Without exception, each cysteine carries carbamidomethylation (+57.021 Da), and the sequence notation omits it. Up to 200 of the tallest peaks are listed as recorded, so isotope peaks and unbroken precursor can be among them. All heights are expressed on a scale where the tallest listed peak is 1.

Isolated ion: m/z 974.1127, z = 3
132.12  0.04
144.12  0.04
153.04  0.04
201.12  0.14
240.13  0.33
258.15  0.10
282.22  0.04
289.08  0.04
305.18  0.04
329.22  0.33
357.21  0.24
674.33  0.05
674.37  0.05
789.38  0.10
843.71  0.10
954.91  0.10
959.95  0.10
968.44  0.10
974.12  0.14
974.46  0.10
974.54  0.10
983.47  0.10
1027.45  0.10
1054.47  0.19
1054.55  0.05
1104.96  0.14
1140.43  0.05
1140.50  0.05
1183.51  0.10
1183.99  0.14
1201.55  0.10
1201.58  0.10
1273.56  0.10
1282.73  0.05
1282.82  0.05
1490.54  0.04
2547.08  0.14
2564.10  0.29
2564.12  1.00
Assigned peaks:
mz,ion
789.38,y6
983.47,y8
1054.47,y9
1201.55,y10
1183.51,y23²⁺
2564.12,y25
201.12,b2
258.15,b3
357.21,b4
2547.08,y25-NH3
240.13,b3-H2O
1273.56,b14-NH3
329.22,a4
968.44,prec-NH3³⁺
974.12,prec³⁺
974.46,prec³⁺ iso1
Best match: ISGVPTSASSDSSNGSDAVFAGHDEEQIR
Match probability: 90%
Modified residues: none | Error: +1.5 ppm | Cleavages seen: 8 of 28 | Order not shown by the fragments: I1-S2, P5-T6, S7-V19, G22-H23, D24-R29

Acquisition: Sample details: organism: Schwanniomyces etchellsii; strain: CECT 11406; material: yeast cells. The protein sample was treated with trypsin for digestion. Measurements were performed with TripleTOF 6600+ as the instrument.